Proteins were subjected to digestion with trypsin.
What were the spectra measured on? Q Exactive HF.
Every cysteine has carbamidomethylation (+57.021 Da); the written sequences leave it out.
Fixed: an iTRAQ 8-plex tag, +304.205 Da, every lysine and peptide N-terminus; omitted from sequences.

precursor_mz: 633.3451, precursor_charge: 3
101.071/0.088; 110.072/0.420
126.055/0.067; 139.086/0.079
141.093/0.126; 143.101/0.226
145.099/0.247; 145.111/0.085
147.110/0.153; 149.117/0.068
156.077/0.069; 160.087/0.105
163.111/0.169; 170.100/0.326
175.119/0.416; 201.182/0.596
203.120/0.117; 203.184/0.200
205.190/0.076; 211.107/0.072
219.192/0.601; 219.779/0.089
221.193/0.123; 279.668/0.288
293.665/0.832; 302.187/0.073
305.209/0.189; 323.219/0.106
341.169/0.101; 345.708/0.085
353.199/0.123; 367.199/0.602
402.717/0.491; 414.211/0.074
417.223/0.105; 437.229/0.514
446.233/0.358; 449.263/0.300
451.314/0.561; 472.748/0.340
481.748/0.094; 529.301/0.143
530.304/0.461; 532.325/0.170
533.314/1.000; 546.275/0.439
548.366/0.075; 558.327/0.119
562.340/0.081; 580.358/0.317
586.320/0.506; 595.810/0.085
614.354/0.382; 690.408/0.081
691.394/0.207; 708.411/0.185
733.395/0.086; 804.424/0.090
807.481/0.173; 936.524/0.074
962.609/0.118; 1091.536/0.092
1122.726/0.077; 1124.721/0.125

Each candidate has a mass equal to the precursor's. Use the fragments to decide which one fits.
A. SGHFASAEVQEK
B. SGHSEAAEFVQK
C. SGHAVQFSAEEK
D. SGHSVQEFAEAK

Which one? A, SGHFASAEVQEK.

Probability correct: 0.99
Peak annotations:
ion	m/z
imm. Q	101.07
imm. H	110.07
b3^2	293.67
intact tag	305.21
y3-H2O^2	345.71
b4^2	367.20
b5^2	402.72
b6-H2O^2	437.23
b6^2	446.23
b2	449.26
y1	451.31
b7-H2O^2	472.75
b7^2	481.75
b8^2	546.28
a3	558.33
y2-H2O	562.34
y2	580.36
b3	586.32
b9^2	595.81
y3-H2O	690.41
y3-NH3	691.39
y3	708.41
b4	733.40
b5	804.42
y4	807.48
y5	936.52
b8	1091.54